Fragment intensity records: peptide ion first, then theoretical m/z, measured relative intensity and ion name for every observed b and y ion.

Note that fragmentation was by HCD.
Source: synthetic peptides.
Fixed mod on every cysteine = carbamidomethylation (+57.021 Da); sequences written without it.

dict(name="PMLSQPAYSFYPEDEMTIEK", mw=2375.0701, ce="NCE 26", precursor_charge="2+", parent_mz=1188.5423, ions=[(229.101, 27, "b2"), (276.155, 10, "y2"), (342.185, 49, "b3"), (429.217, 18, "b4"), (490.287, 7, "y4"), (557.275, 100, "b5"), (621.328, 7, "y5"), (725.365, 17, "b7"), (750.370, 9, "y6"), (888.428, 28, "b8"), (910.408, 20, "y15^2+"), (975.460, 7, "b9"), (1091.493, 94, "y9"), (1122.529, 8, "b10"), (1254.556, 36, "y10"), (1285.592, 26, "b11"), (1401.624, 9, "y11"), (1488.656, 37, "y12"), (1819.809, 38, "y15")])

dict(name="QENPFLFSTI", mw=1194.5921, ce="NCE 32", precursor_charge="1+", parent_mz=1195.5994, ions=[(258.108, 60, "b2"), (372.151, 100, "b3"), (469.204, 13, "b4"), (616.273, 42, "b5"), (729.357, 37, "b6"), (824.455, 18, "y7")])

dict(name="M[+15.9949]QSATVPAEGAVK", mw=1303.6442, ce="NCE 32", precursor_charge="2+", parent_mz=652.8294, ions=[(147.113, 9, "y1"), (246.181, 9, "y2"), (276.101, 35, "b2"), (317.218, 1, "y3"), (363.133, 10, "b3"), (374.240, 15, "y4"), (434.170, 4, "b4"), (503.282, 7, "y5"), (535.218, 2, "b5"), (574.320, 2, "y6"), (634.286, 2, "b6"), (671.372, 100, "y7"), (770.441, 16, "y8"), (871.488, 24, "y9"), (942.525, 23, "y10"), (1029.557, 42, "y11"), (1157.616, 2, "y12")])

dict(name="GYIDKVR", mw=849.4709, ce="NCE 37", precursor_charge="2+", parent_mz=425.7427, ions=[(175.119, 38, "y1"), (221.092, 14, "b2"), (259.158, 2, "y4^2+"), (274.187, 11, "y2"), (315.700, 4, "y5^2+"), (402.282, 79, "y3"), (517.309, 100, "y4"), (630.393, 74, "y5")])

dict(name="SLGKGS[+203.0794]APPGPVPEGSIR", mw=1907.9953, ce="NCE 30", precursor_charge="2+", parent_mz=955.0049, ions=[(175.119, 2, "y1"), (386.240, 3, "b4"), (432.257, 6, "y4"), (443.261, 5, "b5"), (553.304, 29, "y11^2+"), (658.352, 14, "y6"), (854.473, 5, "y8"), (911.495, 4, "y9"), (1008.547, 12, "y10"), (1105.600, 100, "y11"), (1176.637, 10, "y12"), (1523.770, 3, "y14")])

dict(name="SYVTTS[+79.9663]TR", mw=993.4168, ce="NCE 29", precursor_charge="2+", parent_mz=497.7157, ions=[(175.119, 15, "y1"), (251.103, 100, "b2"), (276.167, 17, "y2"), (350.171, 12, "b3"), (372.668, 5, "y6^2+"), (443.165, 6, "y3"), (451.219, 3, "b4"), (544.213, 9, "y4"), (645.260, 67, "y5"), (744.329, 60, "y6")])

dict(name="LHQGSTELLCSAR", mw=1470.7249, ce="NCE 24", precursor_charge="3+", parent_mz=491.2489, ions=[(175.119, 2, "y1"), (246.156, 3, "y2"), (247.113, 8, "y4^2+"), (251.150, 3, "b2"), (303.655, 18, "y5^2+"), (333.188, 17, "y3"), (360.197, 8, "y6^2+"), (377.180, 10, "b7^2+"), (379.209, 2, "b3"), (424.718, 3, "y7^2+"), (433.722, 14, "b8^2+"), (436.230, 1, "b4"), (490.264, 3, "b9^2+"), (493.219, 100, "y4"), (523.262, 2, "b5"), (606.303, 57, "y5"), (624.310, 5, "b6"), (719.387, 18, "y6"), (753.353, 46, "b7"), (848.429, 6, "y7"), (866.437, 41, "b8"), (979.521, 6, "b9")])

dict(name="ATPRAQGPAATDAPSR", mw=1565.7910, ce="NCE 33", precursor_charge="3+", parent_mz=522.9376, ions=[(173.092, 19, "b2"), (175.119, 7, "y1"), (323.661, 4, "y6^2+"), (359.204, 20, "y3"), (390.212, 6, "b8^2+"), (425.730, 8, "b9^2+"), (430.241, 51, "y4"), (443.225, 4, "y9^2+"), (461.249, 2, "b10^2+"), (471.736, 2, "y10^2+"), (545.268, 29, "y5"), (625.342, 8, "b6"), (646.315, 33, "y6"), (682.363, 20, "b7"), (697.860, 100, "y14^2+"), (717.353, 25, "y7"), (788.390, 11, "y8"), (850.453, 16, "b9"), (921.490, 7, "b10"), (942.464, 3, "y10")])

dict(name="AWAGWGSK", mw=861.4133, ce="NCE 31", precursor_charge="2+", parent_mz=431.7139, ions=[(147.113, 5, "y1"), (234.145, 10, "y2"), (258.124, 29, "b2"), (291.166, 24, "y3"), (329.161, 1, "b3"), (477.246, 12, "y4"), (534.267, 27, "y5"), (605.304, 100, "y6"), (791.383, 6, "y7")])